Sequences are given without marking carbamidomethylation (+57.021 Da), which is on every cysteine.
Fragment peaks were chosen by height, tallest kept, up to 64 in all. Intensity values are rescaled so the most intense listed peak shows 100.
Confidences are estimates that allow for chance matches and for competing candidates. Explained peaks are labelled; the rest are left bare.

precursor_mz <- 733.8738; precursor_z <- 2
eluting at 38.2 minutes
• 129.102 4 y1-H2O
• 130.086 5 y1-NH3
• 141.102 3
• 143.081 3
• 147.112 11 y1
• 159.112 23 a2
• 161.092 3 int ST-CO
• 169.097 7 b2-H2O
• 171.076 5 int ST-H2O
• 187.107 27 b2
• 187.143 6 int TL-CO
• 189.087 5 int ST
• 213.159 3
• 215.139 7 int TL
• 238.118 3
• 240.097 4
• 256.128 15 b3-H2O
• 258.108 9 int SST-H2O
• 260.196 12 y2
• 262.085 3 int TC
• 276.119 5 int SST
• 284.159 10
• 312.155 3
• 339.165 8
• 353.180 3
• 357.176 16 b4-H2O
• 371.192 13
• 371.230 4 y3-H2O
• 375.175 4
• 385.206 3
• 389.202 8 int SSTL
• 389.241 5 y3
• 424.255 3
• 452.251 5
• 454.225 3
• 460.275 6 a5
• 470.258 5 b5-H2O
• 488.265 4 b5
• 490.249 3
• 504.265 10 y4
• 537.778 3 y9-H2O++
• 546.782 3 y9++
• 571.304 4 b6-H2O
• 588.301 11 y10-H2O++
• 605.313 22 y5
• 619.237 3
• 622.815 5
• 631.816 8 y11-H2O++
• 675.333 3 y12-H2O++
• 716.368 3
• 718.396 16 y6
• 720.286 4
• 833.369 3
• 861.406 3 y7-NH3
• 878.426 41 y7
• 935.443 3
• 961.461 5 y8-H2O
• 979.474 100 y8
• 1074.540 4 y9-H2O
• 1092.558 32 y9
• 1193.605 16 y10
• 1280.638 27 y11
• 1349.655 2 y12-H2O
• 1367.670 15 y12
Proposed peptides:
- VSSTLTCLTDELK, probability 0.99
Modifications: only the fixed ones
Monoisotopic mass: 1465.7334 Da
Mass error: -0.2 ppm
Explained intensity: 85%
Backbone bonds with an ion: 12 of 12
Taxon: Nezara viridula
Observed mass: 1465.733 Da
Order not shown by the fragments: none

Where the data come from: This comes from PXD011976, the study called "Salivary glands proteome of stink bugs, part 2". The biological material was derived from Nezara viridula. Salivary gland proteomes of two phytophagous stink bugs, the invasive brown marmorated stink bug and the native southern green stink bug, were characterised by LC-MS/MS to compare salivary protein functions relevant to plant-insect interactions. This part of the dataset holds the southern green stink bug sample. The sample: material: salivary glands; sex and stage: mature female; extract: soluble protein extract, trypsin digest. For digestion, trypsin was used. Tandem mass spectra were obtained on Q Exactive Plus.